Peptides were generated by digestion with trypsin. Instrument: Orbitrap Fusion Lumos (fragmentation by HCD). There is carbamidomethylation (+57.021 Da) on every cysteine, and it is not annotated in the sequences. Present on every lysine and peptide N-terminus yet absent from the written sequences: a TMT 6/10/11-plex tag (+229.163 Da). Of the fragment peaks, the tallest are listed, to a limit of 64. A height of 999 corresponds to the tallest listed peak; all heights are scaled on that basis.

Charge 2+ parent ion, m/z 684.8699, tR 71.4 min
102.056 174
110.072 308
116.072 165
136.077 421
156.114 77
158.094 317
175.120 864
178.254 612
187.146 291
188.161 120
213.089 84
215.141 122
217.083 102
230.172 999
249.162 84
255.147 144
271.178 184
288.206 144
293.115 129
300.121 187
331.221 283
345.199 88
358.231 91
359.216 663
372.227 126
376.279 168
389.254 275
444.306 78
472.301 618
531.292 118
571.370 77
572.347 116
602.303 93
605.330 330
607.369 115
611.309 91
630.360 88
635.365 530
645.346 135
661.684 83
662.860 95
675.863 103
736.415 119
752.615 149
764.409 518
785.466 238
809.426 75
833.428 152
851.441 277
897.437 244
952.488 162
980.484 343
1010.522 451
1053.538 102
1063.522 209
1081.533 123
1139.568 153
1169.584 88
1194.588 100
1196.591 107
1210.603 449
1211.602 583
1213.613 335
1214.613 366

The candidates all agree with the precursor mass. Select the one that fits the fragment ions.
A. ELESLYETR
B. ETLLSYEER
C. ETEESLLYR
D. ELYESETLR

Answer: D
Matched ions (b and y): 6 for A, 4 for B, 4 for C and 13 for D.

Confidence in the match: 0.99
Ions assigned:
- 102.056: imm(E)
- 136.077: imm(Y)
- 158.094: y1-NH3
- 175.120: y1
- 187.146: int TL-CO
- 215.141: int TL
- 217.083: int ES
- 230.172: whole tag
- 271.178: y2-NH3
- 288.206: y2
- 293.115: int YE
- 331.221: a1
- 359.216: b1
- 372.227: y3-NH3
- 389.254: y3
- 444.306: a2
- 472.301: b2
- 605.330: y5
- 607.369: a3
- 635.365: b3
- 675.863: precursor-H2O^2+
- 736.415: a4
- 764.409: b4
- 833.428: b5-H2O
- 851.441: b5
- 897.437: y7
- 952.488: a6
- 980.484: b6
- 1010.522: y8
- 1053.538: a7
- 1063.522: b7-H2O
- 1081.533: b7